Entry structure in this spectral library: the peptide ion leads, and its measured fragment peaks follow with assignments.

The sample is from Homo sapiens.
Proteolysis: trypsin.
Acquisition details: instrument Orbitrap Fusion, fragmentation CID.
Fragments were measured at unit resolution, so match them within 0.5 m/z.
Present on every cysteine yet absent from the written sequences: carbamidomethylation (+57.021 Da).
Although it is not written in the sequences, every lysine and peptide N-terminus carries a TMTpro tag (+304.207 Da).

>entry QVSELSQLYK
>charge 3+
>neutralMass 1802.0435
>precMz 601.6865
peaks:
{431.38, 26} [b5 2+]
{450.44, 4}
{451.34, 57} [y1]
{452.34, 12} [y1 M+1]
{463.07, 3}
{465.94, 15} [b6-H2O 2+]
{474.94, 24} [b6 2+]
{520.62, 10}
{521.33, 6}
{529.92, 29} [b7-H2O 2+]
{531.14, 3}
{532.40, 9} [b2]
{538.90, 54} [b7 2+]
{577.84, 4}
{581.45, 9}
{585.67, 4}
{586.63, 21} [b8-H2O 2+]
{587.49, 5}
{589.67, 4}
{590.37, 4}
{592.55, 4}
{595.29, 74} [b8 2+]
{595.89, 22}
{613.44, 9}
{614.37, 100} [y2]
{615.36, 29} [y2 M+1]
{616.41, 4}
{651.47, 10}
{658.33, 3}
{675.68, 4}
{676.73, 53} [b9 2+]
{677.40, 36}
{706.38, 3}
{727.50, 13} [y3]
{728.57, 5} [y3 M+1]
{748.44, 8} [b4]
{749.29, 4} [b4 M+1]
{861.53, 9} [b5]
{862.54, 3} [b5 M+1]
{1046.58, 3}
Conf.: confident

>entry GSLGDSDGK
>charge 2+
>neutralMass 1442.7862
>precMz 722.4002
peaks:
{362.28, 9} [b1]
{449.26, 12} [b2]
{507.29, 7}
{508.38, 100} [y2]
{509.33, 6} [y2 M+1]
{562.44, 9} [b3]
{619.41, 6} [b4]
{636.20, 8}
{690.50, 6}
{701.22, 8}
{704.50, 10}
{705.39, 7}
{707.93, 7}
{710.41, 66} [y4]
{711.34, 14} [y4 M+1]
{713.32, 48} [p-H2O 2+]
{713.97, 15}
{734.44, 54} [b5]
{735.40, 20} [b5 M+1]
{745.82, 10}
{822.50, 7}
{882.50, 16} [y6]
{883.50, 6} [y6 M+1]
{935.37, 6}
{936.48, 76} [b7]
{937.48, 26} [b7 M+1]
{995.52, 14} [y7]
{996.72, 6}
{1005.52, 6}
{1082.60, 10} [y8]
{1214.67, 12}
{1215.70, 9}
{1270.61, 6}
{1284.71, 58}
{1285.73, 22}
{1286.71, 19}
{1287.70, 49}
{1288.73, 30}
{1289.77, 75}
{1290.76, 27}
Conf.: confident

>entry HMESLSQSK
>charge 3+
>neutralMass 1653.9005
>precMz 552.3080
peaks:
{324.56, 8}
{333.81, 7} [y3 2+]
{351.82, 28} [b3 2+]
{368.35, 13} [y4-H2O 2+]
{377.18, 8} [y4 2+]
{386.28, 45} [b4-H2O 2+]
{395.34, 57} [b4 2+]
{428.73, 10}
{437.84, 28}
{442.65, 71}
{443.29, 27}
{451.54, 100} [y1 or b5 2+]
{452.44, 17}
{477.38, 6} [y6 2+]
{486.45, 71} [b6-H2O 2+]
{495.33, 75} [b6 2+]
{503.95, 11}
{520.06, 15}
{534.83, 7}
{537.41, 13}
{538.37, 98} [y2]
{539.37, 15} [y2 M+1]
{540.53, 58}
{543.23, 6}
{546.45, 85} [p-H2O 3+]
{559.23, 8} [b7 2+]
{559.88, 6}
{585.01, 7}
{594.05, 35} [b8-H2O 2+]
{602.91, 90} [b8 2+]
{649.41, 9} [y3-NH3]
{666.40, 32} [y3]
{667.46, 10} [y3 M+1]
{702.33, 8} [b3]
{736.48, 9} [y4-NH3]
{753.47, 35} [y4]
{754.43, 11} [y4 M+1]
{789.44, 7} [b4]
{902.55, 12} [b5]
{903.44, 8} [b5 M+1]
Conf.: confident

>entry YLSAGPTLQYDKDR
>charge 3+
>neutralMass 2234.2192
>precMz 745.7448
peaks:
{468.26, 6} [b1]
{581.25, 9} [b2]
{652.52, 6}
{668.39, 6} [b3]
{704.86, 5}
{712.20, 6}
{713.31, 9}
{718.10, 5}
{720.34, 5} [y9 2+]
{721.55, 7}
{722.37, 5}
{724.22, 9}
{730.14, 5}
{731.20, 7}
{736.65, 10}
{739.88, 9}
{796.34, 8} [b5]
{821.16, 6}
{828.08, 10} [y12 2+]
{884.36, 7} [y13 2+]
{885.13, 10}
{940.94, 12}
{965.90, 4}
{994.36, 5} [b7]
{1000.53, 5} [y5]
{1002.40, 4}
{1003.21, 11}
{1004.04, 6}
{1030.35, 9}
{1031.32, 54} [b13 2+]
{1032.02, 9}
{1032.76, 11}
{1037.76, 6}
{1038.86, 88}
{1039.86, 57}
{1040.83, 100}
{1041.62, 49}
{1054.94, 7}
{1513.80, 7} [b11]
{1514.77, 5} [b11 M+1]
Conf.: confident

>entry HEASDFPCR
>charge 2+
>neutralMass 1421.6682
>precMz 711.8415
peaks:
{376.14, 19}
{444.41, 18}
{526.01, 22}
{539.25, 12}
{569.41, 15}
{571.37, 10} [b2]
{579.29, 100} [y4]
{580.26, 28} [y4 M+1]
{596.29, 73}
{597.36, 20}
{654.55, 9}
{679.84, 15}
{689.32, 9}
{693.59, 40}
{694.43, 37}
{695.99, 8}
{696.94, 14}
{699.90, 12}
{700.61, 9}
{702.92, 56} [p-H2O 2+]
{704.52, 13}
{733.35, 12}
{799.35, 11}
{809.39, 10}
{827.33, 27}
{828.39, 13}
{830.46, 25}
{831.38, 10}
{844.48, 91} [b5]
{845.45, 18} [b5 M+1]
{852.38, 13} [y7]
{884.39, 14}
{887.47, 43}
{888.40, 18}
{991.49, 12} [b6]
{1047.48, 18}
{1263.57, 9}
{1266.54, 14}
{1267.65, 11}
{1268.57, 17}
Conf.: fairly confident